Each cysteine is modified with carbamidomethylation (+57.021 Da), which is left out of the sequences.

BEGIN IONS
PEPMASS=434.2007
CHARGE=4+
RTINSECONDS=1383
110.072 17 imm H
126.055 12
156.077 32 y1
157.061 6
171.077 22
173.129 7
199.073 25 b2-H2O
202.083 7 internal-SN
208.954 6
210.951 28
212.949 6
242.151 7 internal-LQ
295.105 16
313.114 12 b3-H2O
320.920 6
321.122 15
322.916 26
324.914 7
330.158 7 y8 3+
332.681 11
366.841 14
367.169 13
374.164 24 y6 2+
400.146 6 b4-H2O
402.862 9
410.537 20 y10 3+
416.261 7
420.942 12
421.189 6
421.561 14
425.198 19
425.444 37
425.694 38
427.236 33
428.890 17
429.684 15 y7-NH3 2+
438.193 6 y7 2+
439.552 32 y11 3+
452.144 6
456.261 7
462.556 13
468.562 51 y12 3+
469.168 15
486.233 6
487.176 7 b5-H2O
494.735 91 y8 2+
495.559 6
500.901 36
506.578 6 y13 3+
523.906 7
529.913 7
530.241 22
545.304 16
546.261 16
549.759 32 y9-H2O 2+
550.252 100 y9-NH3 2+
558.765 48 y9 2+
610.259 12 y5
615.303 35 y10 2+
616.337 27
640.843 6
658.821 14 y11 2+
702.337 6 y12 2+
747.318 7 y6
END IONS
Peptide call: ESNSSLQLQHHDTTH [99%]
Calculated mass: 1732.7765 Da | Precursor mass error: -1.6 ppm | Intensity explained: 52% | Bonds covered: 10 of 14 | Protein match: BTB/POZ domain-containing protein KCTD3 (KCTD3, Q9Y597) | Position in protein: 625-639 | Organism: Homo sapiens | Neutral mass: 1732.774 Da | Order not shown by the fragments: E1-S2, H11-T14

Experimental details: The specimen is from Homo sapiens. Fragmentation was done with HCD.